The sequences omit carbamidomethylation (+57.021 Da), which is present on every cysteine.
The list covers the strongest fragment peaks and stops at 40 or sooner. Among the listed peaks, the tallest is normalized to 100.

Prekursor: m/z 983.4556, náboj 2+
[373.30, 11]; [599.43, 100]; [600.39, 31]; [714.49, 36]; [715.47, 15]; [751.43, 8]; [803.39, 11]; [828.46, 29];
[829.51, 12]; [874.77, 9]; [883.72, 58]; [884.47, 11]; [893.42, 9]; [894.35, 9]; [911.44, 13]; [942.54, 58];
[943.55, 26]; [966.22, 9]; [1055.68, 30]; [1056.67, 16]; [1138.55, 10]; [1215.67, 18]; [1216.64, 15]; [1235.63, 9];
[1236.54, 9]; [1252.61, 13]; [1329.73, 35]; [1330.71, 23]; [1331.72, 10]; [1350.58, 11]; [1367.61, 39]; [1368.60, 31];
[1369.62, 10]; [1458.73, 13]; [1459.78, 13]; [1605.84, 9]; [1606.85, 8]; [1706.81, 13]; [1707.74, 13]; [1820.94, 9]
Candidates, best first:
  SICFENCLNNDPEILK: near certain, 99%
Mods: only the fixed ones
Formula: C83H132N22O29S2
Calculated mass: 1964.8972 Da
Error: -0.3 ppm
Bonds covered: 12 of 15
Source protein: SWI/SNF chromatin-remodeling complex subunit SWI1 (SWI1, P09547)
Location: 1252-1267
Observed mass: 1964.897 Da
Stretches of unproven order: S1-I2, P12-E13, L15-K16
Fragment assignments: y3 = 373.30 | y5 = 599.43 | y5 M+1 = 600.39 | y6 = 714.49 | y6 M+1 = 715.47 | b6 = 751.43 | y13 2+ = 803.39 | y7 = 828.46 | y7 M+1 = 829.51 | y14 2+ = 883.72 | b7-H2O = 893.42 | b7-NH3 = 894.35 | b7 = 911.44 | y8 = 942.54 | y8 M+1 = 943.55 | y9 = 1055.68 | y9 M+1 = 1056.67 | b9 = 1138.55 | y10 = 1215.67 | y10 M+1 = 1216.64 | b10-NH3 = 1235.63 | b10 = 1252.61 | y11 = 1329.73 | y11 M+1 = 1330.71 | b11-NH3 = 1350.58 | b11 = 1367.61 | b11 M+1 = 1368.60 | y12 = 1458.73 | y12 M+1 = 1459.78 | y13 = 1605.84 | y13 M+1 = 1606.85 | b14 = 1706.81 | b14 M+1 = 1707.74

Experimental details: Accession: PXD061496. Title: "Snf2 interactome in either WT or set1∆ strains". This one is from Saccharomyces cerevisiae. Sample conditions: material: Snf2-GFP affinity purification; extract: GFP nanobody pull-down, in-gel trypsin digest. The proteins were cleaved with trypsin. The mass spectrometer was Orbitrap Fusion. Fragment tolerance: 0.5 m/z.